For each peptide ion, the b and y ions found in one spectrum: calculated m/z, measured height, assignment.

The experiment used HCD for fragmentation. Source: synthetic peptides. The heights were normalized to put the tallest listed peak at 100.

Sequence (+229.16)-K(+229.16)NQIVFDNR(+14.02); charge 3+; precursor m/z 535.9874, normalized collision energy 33
(189.135, 8) <y1>
(294.218, 3) <b1(2+)>
(303.178, 95) <y2>
(351.239, 4) <b2(2+)>
(415.268, 18) <b3(2+)>
(471.810, 19) <b4(2+)>
(521.345, 23) <b5(2+)>
(565.273, 4) <y4>
(587.428, 1) <b1>
(594.879, 5) <b6(2+)>
(652.392, 100) <b7(2+)>
(664.341, 6) <y5>
(709.414, 4) <b8(2+)>
(777.425, 2) <y6>
(1019.527, 1) <y8>

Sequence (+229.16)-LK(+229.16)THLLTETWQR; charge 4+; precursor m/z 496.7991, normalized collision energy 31
(175.119, 5) <y1>
(295.656, 1) <y4(2+)>
(303.178, 4) <y2>
(313.544, 11) <b4(3+)>
(343.254, 1) <b1>
(351.239, 13) <b5(3+)>
(388.934, 4) <b6(3+)>
(401.284, 11) <b3(2+)>
(422.616, 2) <b7(3+)>
(465.631, 3) <b8(3+)>
(469.813, 100) <b4(2+)>
(489.257, 9) <y3>
(526.355, 35) <b5(2+)>
(582.897, 7) <b6(2+)>
(590.305, 18) <y4>
(592.315, 1) <y9(2+)>
(633.421, 1) <b7(2+)>
(697.942, 2) <b8(2+)>
(719.347, 15) <y5>
(820.395, 43) <y6>
(933.479, 13) <y7>

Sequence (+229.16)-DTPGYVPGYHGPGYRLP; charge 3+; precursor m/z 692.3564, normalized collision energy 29
(116.071, 3) <y1>
(229.155, 1) <y2>
(345.197, 5) <b1>
(385.256, 2) <y3>
(446.245, 8) <b2>
(448.741, 30) <y8(2+)>
(530.272, 5) <y9(2+)>
(558.783, 4) <y10(2+)>
(600.319, 23) <b4>
(605.341, 2) <y5>
(607.309, 100) <y11(2+)>
(656.844, 4) <y12(2+)>
(658.827, 17) <b10(2+)>
(687.338, 14) <b11(2+)>
(702.393, 26) <y6>
(759.415, 48) <y7>
(763.382, 51) <b5>
(764.375, 16) <b13(2+)>
(815.412, 2) <y15(2+)>
(845.907, 1) <b14(2+)>
(862.451, 51) <b6>
(896.474, 14) <y8>
(959.504, 1) <b7>
(1016.525, 6) <b8>
(1059.537, 1) <y9>
(1116.558, 4) <y10>
(1179.588, 9) <b9>
(1213.611, 20) <y11>

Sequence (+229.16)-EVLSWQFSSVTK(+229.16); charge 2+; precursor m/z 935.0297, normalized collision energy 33
(359.213, 81) <b1>
(376.276, 60) <y1>
(458.281, 100) <b2>
(477.323, 73) <y2>
(571.365, 93) <b3>
(576.392, 19) <y3>
(658.397, 81) <b4>
(663.424, 30) <y4>
(750.456, 57) <y5>
(844.477, 30) <b5>
(897.524, 62) <y6>
(972.535, 52) <b6>
(1025.583, 48) <y7>
(1119.604, 21) <b7>
(1206.636, 12) <b8>
(1211.662, 34) <y8>
(1293.668, 9) <b9>
(1298.694, 45) <y9>
(1392.736, 6) <b10>
(1411.778, 27) <y10>
(1493.784, 6) <b11>
(1510.847, 10) <y11>

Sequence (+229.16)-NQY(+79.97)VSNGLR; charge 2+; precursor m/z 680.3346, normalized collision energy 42
(175.119, 100) <y1>
(288.203, 7) <y2>
(344.213, 33) <b1>
(345.224, 30) <y3>
(459.267, 10) <y4>
(472.272, 40) <b2>
(546.299, 12) <y5>
(645.368, 7) <y6>
(715.301, 29) <b3>
(814.370, 11) <b4>
(888.398, 2) <y7>
(901.402, 4) <b5>
(1015.445, 4) <b6>
(1016.456, 6) <y8>
(1072.466, 6) <b7>

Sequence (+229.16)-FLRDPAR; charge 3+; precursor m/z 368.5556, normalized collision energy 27
(172.108, 6) <y3(2+)>
(175.119, 21) <y1>
(229.622, 1) <y4(2+)>
(246.156, 3) <y2>
(323.716, 13) <b3(2+)>
(343.209, 63) <y3>
(364.214, 2) <y6(2+)>
(377.239, 12) <b1>
(381.229, 100) <b4(2+)>
(429.755, 4) <b5(2+)>
(458.236, 5) <y4>
(465.274, 12) <b6(2+)>
(490.323, 6) <b2>

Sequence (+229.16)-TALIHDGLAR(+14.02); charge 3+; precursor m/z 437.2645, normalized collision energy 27
(189.135, 13) <y1>
(260.172, 2) <y2>
(331.218, 2) <b1>
(341.685, 83) <y6(2+)>
(373.256, 2) <y3>
(383.245, 28) <b5(2+)>
(398.227, 6) <y7(2+)>
(402.255, 16) <b2>
(430.277, 61) <y4>
(440.758, 52) <b6(2+)>
(469.269, 3) <b7(2+)>
(490.288, 1) <y9(2+)>
(515.339, 84) <b3>
(525.811, 3) <b8(2+)>
(545.304, 99) <y5>
(561.329, 3) <b9(2+)>
(628.423, 100) <b4>
(682.363, 22) <y6>
(795.447, 1) <y7>